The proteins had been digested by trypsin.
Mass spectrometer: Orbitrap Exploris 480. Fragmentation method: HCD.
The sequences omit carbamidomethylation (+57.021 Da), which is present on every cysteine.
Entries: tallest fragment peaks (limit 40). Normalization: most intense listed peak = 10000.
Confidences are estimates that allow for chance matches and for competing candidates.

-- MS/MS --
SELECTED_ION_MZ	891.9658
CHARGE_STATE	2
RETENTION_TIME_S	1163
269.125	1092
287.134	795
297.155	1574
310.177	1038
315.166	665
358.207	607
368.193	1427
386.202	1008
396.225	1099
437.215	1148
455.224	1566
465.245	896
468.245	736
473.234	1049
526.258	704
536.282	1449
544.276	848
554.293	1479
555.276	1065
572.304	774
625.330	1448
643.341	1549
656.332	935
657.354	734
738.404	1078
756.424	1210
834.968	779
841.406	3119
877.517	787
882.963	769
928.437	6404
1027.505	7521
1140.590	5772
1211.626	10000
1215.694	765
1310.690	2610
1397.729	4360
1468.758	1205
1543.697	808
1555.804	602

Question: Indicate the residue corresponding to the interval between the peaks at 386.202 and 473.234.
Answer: Subtraction gives 87.032, which matches the residue mass of serine (S) (87.032).

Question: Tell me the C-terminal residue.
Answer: Tyrosine (Y).

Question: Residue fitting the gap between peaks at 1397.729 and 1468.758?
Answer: The spacing comes out at 71.029. That corresponds to alanine (A), residue mass 71.037.

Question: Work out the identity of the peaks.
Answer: int GQT-H2O = 269.13; int GQT = 287.13; b4-H2O = 297.16; y2 = 310.18; b4 = 315.17; a5 = 358.21; b5-H2O = 368.19; b5 = 386.20; b6-H2O = 455.22; y4 = 468.25; b6 = 473.23; b7-H2O = 554.29; y5 = 555.28; b7 = 572.30; b8-H2O = 625.33; b8 = 643.34; b9 = 756.42; y8 = 841.41; precursor-H2O^2+ = 882.96; y9 = 928.44; y10 = 1027.51; y11 = 1140.59; y12 = 1211.63; y13 = 1310.69; y14 = 1397.73; y15 = 1468.76; y16 = 1555.80

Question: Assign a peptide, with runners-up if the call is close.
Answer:
#1 VGASASVAIVSGQTSSAKY	99%

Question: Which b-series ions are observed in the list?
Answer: b4, b5, b6, b7, b8 and b9.

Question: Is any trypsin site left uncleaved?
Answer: Yes, 1: after K18.